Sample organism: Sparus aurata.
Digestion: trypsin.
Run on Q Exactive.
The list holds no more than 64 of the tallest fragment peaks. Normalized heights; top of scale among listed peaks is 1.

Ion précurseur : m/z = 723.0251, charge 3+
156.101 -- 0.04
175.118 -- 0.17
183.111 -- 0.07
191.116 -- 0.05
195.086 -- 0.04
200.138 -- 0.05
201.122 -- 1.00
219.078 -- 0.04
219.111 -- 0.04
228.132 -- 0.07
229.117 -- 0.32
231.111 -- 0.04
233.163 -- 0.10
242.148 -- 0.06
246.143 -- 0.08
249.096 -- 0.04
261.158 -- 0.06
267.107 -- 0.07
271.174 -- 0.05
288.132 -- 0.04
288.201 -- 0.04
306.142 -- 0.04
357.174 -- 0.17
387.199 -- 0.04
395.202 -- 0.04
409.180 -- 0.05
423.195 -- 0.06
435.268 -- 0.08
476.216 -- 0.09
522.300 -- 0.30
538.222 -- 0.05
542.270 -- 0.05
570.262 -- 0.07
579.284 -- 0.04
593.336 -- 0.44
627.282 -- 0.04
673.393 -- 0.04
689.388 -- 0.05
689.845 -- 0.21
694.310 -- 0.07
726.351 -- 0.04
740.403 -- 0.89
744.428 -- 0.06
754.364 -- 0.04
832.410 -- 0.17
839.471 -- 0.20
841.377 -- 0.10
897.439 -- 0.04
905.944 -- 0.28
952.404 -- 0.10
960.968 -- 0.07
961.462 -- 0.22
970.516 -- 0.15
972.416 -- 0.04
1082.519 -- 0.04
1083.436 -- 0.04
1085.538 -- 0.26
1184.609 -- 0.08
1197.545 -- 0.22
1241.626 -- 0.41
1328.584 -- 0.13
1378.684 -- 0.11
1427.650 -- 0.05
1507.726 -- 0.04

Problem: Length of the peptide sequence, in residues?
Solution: It has 19 residues.

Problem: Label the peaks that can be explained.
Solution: {"y1 +R": 175.118, "y2 +I": 288.201, "y3 +F": 435.268, "y4 +S": 522.300, "y5 +A": 593.336, "y6 +F": 740.403, "y7 +V": 839.471, "y8 +M": 970.516, "y9 +D": 1085.538, "y10 +V": 1184.609, "y11 +G": 1241.626, "y12 +H": 1378.684, "y12^2": 689.845, "y13 +E": 1507.726, "y13^2": 754.364, "y15^2 +GV": 832.410, "y16^2 +F": 905.944, "b2 +DL": 229.117, "b3 +Q": 357.174, "b10": 1082.519, "b11 +D": 1197.545, "b12 +M": 1328.584, "b13 +V": 1427.650, "y2-NH3": 271.174, "y16-NH3^2": 897.439, "y17-H2O^2": 960.968, "y17-NH3^2": 961.462, "a2": 201.122, "int FA-CO": 191.116, "int HG": 195.086, "int FA": 219.111, "int FI-CO": 233.163, "int LQ": 242.148, "int EH-H2O": 249.096, "int FI": 261.158, "int EH": 267.107, "int FAS-H2O": 288.132, "int FAS": 306.142, "int HGVD": 409.180, "int GVEH": 423.195}

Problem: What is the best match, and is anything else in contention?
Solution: {"DLQFGVEHGVDMVFASFIR": 0.99}

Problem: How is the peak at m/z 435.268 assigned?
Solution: m/z 435.268: y3, the last 3 residues (FIR), charge 1+.